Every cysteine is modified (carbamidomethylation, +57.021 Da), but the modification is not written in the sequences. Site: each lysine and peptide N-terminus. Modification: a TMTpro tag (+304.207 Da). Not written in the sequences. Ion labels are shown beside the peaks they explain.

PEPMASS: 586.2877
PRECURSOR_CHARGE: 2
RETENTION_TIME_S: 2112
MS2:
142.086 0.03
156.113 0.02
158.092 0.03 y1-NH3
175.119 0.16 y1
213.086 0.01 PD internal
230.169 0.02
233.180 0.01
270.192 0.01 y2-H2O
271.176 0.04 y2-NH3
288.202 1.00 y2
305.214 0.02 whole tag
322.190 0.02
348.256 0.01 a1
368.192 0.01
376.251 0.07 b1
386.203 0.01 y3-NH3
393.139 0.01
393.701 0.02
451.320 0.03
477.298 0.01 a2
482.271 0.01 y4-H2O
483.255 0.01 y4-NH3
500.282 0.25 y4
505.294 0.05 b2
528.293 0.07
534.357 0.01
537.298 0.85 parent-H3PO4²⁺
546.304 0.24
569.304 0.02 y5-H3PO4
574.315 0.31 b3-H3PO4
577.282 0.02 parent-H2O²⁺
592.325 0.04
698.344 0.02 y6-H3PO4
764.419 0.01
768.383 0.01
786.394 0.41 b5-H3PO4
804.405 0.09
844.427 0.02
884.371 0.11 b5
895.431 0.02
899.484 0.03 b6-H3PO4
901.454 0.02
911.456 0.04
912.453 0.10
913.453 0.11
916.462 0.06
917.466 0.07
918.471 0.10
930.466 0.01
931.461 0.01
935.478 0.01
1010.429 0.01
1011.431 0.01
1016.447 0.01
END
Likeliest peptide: AES[+79.9663]PDLR - 99%
Mods: phosphorylation on S3
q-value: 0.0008
Protein match: Pre-mRNA 3'-end-processing factor FIP1 (FIP1L1, Q6UN15)
Taxon: Homo sapiens
Residues whose order the peaks leave open: P4-D5

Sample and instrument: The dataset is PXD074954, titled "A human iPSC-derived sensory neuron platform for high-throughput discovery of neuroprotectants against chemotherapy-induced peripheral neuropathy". The sample under study is from Homo sapiens. The sample: run type: fraction series; extract: Fe-NTA phosphopeptide enrichment; fraction: 18. Digestion protease: trypsin. Instrument used: Orbitrap Ascend. Fragmentation used: HCD.